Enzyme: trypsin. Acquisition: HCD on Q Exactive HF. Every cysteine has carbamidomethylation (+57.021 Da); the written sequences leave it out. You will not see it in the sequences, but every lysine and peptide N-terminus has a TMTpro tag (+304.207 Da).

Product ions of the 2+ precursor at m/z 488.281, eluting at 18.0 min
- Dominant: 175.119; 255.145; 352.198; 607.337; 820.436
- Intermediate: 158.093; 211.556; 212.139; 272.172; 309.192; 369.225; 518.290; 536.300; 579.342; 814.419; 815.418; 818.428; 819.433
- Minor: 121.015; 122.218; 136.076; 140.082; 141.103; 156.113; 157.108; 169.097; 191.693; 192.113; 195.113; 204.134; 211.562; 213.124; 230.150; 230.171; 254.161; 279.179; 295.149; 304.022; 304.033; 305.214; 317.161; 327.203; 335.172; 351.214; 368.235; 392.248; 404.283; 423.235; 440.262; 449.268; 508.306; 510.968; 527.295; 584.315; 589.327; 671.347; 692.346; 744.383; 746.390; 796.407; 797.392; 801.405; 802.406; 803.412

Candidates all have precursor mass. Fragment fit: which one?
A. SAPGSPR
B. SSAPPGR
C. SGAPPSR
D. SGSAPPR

Final answer: D, SGSAPPR.

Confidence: 0.99
Annotated peaks:
175.119,y1
272.172,y2
369.225,y3
440.262,y4
527.295,y5
584.315,y6
392.248,b1
449.268,b2
536.300,b3
607.337,b4
157.108,y1-H2O
158.093,y1-NH3
254.161,y2-H2O
255.145,y2-NH3
351.214,y3-H2O
352.198,y3-NH3
423.235,y4-NH3
518.290,b3-H2O
589.327,b4-H2O
508.306,a3
579.342,a4
141.103,int. AP-CO
169.097,int. AP
195.113,int. PP
305.214,cleaved tag